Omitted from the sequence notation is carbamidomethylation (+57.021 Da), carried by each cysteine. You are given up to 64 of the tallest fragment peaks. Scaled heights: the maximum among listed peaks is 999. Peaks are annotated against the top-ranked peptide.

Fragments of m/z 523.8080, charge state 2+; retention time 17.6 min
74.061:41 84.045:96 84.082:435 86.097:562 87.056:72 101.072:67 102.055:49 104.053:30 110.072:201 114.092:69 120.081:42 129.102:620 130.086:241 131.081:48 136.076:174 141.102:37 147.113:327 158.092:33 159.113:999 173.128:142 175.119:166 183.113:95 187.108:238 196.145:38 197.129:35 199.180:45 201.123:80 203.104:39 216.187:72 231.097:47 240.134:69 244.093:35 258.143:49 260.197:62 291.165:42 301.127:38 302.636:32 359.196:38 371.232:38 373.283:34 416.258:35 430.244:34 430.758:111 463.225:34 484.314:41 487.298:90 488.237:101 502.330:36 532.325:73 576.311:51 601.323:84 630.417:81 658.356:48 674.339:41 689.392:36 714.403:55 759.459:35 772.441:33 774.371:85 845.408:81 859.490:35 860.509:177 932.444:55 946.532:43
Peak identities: 147.113 = y1 | 260.197 = y2 | 373.283 = y3 | 630.417 = y5 | 759.459 = y6 | 860.509 = y7 | 430.758 = y7²⁺ | 187.108 = b2 | 674.339 = b6 | 129.102 = y1-H2O | 130.086 = y1-NH3 | 484.314 = y4-H2O | 371.232 = y6-H2O²⁺ | 159.113 = a2 | 173.128 = internal VT-CO | 183.113 = internal VT-H2O | 201.123 = internal VT | 203.104 = internal TE-CO | 231.097 = internal TE | 240.134 = internal EK-H2O | 258.143 = internal EK | 488.237 = internal TEKE | 74.061 = immonium T | 84.045 = immonium E-H2O | 84.082 = immonium K-NH3 | 86.097 = immonium L/I | 102.055 = immonium E
Peptide matches: {"SVTEKEILK": 0.99}
Mass error: -0.5 ppm
Explained intensity: 69%
Bonds covered: 6 of 8
Protein match: Nucleolin (EmuJ_000462200, A0A068Y5C6)
Protein positions: 257-265
Organism: Echinococcus multilocularis

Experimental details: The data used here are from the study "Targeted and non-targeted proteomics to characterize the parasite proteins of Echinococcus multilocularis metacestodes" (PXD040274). The sample material stems from Echinococcus multilocularis. The protease here was trypsin. Precursors were fragmented using HCD.